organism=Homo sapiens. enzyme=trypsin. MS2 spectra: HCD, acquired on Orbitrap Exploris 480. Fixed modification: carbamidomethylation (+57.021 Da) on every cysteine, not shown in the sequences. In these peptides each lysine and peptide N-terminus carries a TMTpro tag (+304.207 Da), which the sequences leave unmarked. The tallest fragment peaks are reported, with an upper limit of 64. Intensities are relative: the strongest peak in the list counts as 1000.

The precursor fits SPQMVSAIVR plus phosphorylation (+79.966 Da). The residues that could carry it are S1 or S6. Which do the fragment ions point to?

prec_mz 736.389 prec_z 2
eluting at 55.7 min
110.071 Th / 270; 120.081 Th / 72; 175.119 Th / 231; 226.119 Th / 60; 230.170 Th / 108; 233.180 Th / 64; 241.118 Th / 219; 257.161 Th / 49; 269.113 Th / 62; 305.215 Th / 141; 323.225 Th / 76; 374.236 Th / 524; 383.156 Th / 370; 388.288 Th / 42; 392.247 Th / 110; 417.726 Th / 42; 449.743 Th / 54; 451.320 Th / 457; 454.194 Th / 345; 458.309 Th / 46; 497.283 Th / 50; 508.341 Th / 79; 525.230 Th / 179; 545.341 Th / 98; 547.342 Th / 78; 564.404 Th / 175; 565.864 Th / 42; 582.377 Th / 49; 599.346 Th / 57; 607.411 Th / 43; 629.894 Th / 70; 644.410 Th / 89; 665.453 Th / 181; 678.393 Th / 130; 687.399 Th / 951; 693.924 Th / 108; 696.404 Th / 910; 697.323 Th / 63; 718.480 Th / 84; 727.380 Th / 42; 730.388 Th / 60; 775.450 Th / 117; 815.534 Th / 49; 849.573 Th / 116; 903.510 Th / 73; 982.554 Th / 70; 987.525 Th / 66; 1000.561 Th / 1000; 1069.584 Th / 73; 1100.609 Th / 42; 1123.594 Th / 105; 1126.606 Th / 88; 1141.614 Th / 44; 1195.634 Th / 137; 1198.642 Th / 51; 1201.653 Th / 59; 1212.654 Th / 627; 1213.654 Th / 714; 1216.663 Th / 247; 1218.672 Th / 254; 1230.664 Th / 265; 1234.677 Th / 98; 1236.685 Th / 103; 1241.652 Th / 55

Site = S1; peptide = S(+79.97)PQMVSAIVR. The ion evidence from y5+ at 545.341, y7+ at 775.450 and y9+ at 1000.561 matches a modified S1 and not a modification on S6.

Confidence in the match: 99%
Fragment annotation:
1000.561	y9+
687.399	parent-H3PO4++
175.119	y1+
305.215	whole tag
775.450	y7+
545.341	y5+
644.410	y6+
903.510	y8+
982.554	y9-H2O+
987.525	b7-H3PO4+
697.323	b3+
730.388	b4-H3PO4+
599.346	b3-H3PO4+
257.161	y2-NH3+
458.309	y4+
727.380	parent-H2O++
1100.609	b8-H3PO4+